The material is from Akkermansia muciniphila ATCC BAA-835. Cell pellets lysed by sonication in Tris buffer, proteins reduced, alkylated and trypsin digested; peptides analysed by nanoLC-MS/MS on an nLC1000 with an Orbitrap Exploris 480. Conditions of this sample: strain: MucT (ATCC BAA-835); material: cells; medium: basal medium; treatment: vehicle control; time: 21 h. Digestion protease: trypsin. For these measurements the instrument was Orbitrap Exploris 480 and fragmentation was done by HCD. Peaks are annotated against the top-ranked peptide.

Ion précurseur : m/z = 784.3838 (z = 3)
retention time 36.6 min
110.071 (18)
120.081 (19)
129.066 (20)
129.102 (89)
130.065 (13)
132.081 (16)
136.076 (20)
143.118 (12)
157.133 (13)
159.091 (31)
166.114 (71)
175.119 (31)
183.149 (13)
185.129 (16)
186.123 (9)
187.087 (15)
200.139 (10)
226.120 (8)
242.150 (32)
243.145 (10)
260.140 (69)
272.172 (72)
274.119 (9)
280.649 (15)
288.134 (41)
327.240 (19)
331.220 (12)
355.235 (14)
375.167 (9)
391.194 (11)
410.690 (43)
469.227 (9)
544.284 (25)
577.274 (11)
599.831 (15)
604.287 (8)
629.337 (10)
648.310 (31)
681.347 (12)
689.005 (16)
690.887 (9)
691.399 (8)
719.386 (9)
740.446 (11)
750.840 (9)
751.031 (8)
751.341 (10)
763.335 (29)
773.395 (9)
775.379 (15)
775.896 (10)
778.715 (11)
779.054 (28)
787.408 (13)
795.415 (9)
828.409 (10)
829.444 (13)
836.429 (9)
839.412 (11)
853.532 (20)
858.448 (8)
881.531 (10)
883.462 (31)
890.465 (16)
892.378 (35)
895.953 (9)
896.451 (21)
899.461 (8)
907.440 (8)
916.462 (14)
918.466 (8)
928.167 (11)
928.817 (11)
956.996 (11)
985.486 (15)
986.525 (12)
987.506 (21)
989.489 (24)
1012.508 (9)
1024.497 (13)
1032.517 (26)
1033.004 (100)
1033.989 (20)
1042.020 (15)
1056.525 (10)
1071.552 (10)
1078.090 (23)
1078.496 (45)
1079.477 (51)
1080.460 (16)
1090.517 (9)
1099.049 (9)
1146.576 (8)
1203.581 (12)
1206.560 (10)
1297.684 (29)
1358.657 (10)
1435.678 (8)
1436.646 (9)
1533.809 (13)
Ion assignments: 175.119 (y1 +R), 391.194 (y3 +SE), 577.274 (y4 +W), 648.310 (y5 +A), 763.335 (y6 +D), 892.378 (y7 +E), 1206.560 (y9 +KW), 1435.678 (y12 +SAA), 895.953 (y15++ +NKL), 1032.517 (y17++ +SW), 288.134 (b2 +TW), 375.167 (b3 +S), 916.462 (b7), 1024.497 (b17++), 985.486 (b8-H2O), 1056.525 (b9-H2O), 260.140 (a2), 778.715 (precursor-NH3+++), 159.091 (W immonium), 779.054 (precursor-NH3+++ 13C)
Best candidate: TWSWNKLSAAKWEDAWSER
Certainty: 99%
Molecular formula: C108H151N29O31
Calculated monoisotopic mass: 2350.1131 Da
Precursor error: +7.0 ppm
Bonds covered: 12 of 18
From protein: Ribosomal L11 methyltransferase (Amuc_1619, B2ULZ5)
Position in protein: 2-20
Measured neutral mass: 2350.130 Da
Residues the ladder does not order: T1-W2, N5-L7, S8-A10, K11-W12